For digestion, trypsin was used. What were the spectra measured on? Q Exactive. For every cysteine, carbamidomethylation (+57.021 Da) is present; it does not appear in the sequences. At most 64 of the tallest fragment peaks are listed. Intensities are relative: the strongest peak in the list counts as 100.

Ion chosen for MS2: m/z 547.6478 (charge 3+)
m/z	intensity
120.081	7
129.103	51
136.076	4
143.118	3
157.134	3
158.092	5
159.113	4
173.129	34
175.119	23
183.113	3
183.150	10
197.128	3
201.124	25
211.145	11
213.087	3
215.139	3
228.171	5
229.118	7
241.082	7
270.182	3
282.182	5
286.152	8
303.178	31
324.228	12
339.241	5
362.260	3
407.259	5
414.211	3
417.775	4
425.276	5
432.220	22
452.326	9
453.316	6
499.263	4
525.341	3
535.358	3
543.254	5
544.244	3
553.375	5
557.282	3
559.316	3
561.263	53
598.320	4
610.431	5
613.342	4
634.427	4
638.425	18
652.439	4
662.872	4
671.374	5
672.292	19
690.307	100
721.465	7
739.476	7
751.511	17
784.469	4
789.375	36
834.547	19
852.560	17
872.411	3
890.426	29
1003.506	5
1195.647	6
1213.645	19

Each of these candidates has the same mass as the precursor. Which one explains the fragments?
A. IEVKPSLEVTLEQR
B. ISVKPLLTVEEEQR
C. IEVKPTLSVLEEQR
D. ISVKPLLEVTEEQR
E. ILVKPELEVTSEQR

B, ISVKPLLTVEEEQR. Matching the b and y ions to the spectrum gives 3 for A, 15 for B, 4 for C, 12 for D and 3 for E.

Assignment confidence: 99%
Explained peaks: y_1 (175.119), y_2 (303.178), y_3 (432.220), y_4 (561.263), y_5 (690.307), y_6 (789.375), y_7 (890.426), y_8 (1003.506), y_10 (1213.645), y_11++ (671.374), b_2 (201.124), b_5 (525.341), b_6 (638.425), b_7 (751.511), b_8 (852.560), y_1-NH3 (158.092), y_2-NH3 (286.152), y_3-H2O (414.211), y_4-H2O (543.254), y_5-H2O (672.292), y_7-H2O (872.411), y_10-H2O++ (598.320), b_2-H2O (183.113), b_3-H2O (282.182), b_8-H2O (834.547), b_8-H2O++ (417.775), a_2 (173.129), a_6 (610.431), internal PL-CO (183.150), internal LT-H2O (197.128), internal PL (211.145), internal LT (215.139), internal VK (228.171), internal VE (229.118), internal PLL (324.228), internal KPL (339.241), internal PLLT (425.276), internal KPLL (452.326)